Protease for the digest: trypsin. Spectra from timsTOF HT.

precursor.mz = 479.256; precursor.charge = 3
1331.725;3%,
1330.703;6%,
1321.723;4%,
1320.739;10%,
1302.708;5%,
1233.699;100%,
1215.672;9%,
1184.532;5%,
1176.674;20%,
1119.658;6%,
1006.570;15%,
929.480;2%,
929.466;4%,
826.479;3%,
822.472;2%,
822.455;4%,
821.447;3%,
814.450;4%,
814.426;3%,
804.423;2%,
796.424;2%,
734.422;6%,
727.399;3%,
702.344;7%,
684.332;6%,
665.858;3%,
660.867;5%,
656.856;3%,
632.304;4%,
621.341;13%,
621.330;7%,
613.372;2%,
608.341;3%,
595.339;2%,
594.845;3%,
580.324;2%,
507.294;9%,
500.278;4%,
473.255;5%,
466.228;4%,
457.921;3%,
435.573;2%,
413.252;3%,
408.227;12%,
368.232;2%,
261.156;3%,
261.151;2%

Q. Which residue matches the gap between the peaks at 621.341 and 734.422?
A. Between the peaks lies a gap of 113.081, matching leucine or isoleucine (L/I), for which the residue mass is 113.084.

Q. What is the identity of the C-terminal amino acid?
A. That is lysine (K).

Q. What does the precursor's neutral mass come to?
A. The neutral mass is 1434.746 Da, from (m/z − 1.00728) × 3.

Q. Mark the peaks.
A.
ion	m/z
y(3) +GGK	261.156
y(4) +F	408.227
y(5) +V	507.294
y(6) +N	621.341
y(7) +I	734.422
y(8) +S	821.447
y(9) +K[Carbamidomethyl]	1006.570
y(10) +L	1119.658
y(11) +G	1176.674
y(12) +G	1233.699
y(13) +S	1320.739
y(13)²⁺	660.867
b(7)	702.344
b(9) +IN	929.466
y(8)-NH3	804.423
y(11)-NH3²⁺	580.324
y(12)-H2O	1215.672
y(12)-H2O²⁺	608.341
y(13)-H2O	1302.708
b(7)-H2O	684.332
precursor-H2O³⁺	473.255
int GGLK[Carbamidomethyl]	413.252

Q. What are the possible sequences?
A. DSGGLK[Carbamidomethyl]SINVFGGK [90%]

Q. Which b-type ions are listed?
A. b7 and b9.

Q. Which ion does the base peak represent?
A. The peak at m/z 1233.699 is assigned to y(12), which represents the last 12 residues (GGLKSINVFGGK), charge 1+.

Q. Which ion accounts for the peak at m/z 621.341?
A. That's y(6) at m/z 621.341, in other words the last 6 residues (NVFGGK), charge 1+.